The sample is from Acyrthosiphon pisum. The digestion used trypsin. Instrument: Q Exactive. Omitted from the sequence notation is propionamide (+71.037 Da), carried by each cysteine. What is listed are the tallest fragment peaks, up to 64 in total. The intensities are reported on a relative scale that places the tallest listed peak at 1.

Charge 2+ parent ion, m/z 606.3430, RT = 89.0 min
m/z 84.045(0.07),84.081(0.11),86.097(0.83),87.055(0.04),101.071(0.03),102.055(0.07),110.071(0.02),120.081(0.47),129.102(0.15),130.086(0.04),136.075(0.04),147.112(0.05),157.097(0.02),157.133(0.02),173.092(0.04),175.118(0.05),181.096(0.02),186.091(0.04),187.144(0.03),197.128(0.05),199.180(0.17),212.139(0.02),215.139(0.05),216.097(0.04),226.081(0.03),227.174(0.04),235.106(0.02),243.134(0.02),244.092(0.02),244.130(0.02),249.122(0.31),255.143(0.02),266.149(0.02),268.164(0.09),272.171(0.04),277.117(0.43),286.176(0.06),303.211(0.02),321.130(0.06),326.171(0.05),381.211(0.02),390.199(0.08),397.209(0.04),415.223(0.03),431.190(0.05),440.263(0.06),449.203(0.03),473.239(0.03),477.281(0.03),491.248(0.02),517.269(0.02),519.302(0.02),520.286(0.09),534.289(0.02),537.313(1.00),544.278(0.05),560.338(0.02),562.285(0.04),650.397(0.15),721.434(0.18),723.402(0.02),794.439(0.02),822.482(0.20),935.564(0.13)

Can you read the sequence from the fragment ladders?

At charge 2+, a precursor m/z of 606.3430 gives a neutral mass of 1210.671 Da.

y series | from C-terminus | start H2O + H+ (19.018):
y1 175.118: +156.100 = R
y2 272.171: +97.053 = P
y4 440.263: +168.092 = a gap, perhaps A + P
y5 537.313: +97.050 = P
y6 650.397: +113.084 = L/I
y7 721.434: +71.037 = A
y8 822.482: +101.048 = T
y9 935.564: +113.082 = L/I
Step from the final y ion to the whole peptide (MH+): 276.11 = a gap, perhaps E + F

b series, read from the N-terminus, starting from a proton (1.007):
b2 277.117: +276.110 = a gap, perhaps E + F
b3 390.199: +113.082 = L/I
b4 491.248: +101.049 = T
b5 562.285: +71.037 = A

Combined: {276.110}LTALP{168.092}PR. These steps give only the mass of each gap. Each L may be isoleucine.

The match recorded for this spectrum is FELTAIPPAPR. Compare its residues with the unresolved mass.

The gap of 276.110 is FE, calculated 276.111.
The gap of 168.092 is PA, calculated 168.090.
Peptide mass: 1210.671 Da (calculated).

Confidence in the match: 0.99
Peak annotations:
175.118 y1
272.171 y2
440.263 y4
537.313 y5
650.397 y6
721.434 y7
822.482 y8
935.564 y9
277.117 b2
390.199 b3
491.248 b4
562.285 b5
255.143 y2-NH3
520.286 y5-NH3
473.239 b4-H2O
544.278 b5-H2O
249.122 a2
534.289 a5
173.092 TA internal
187.144 LT-CO internal
197.128 LT-H2O internal
215.139 LT internal
243.134 EL internal
266.149 PPA internal
268.164 LTA-H2O internal
286.176 LTA internal
84.045 imm E-H2O
86.097 imm L/I
102.055 imm E
120.081 imm F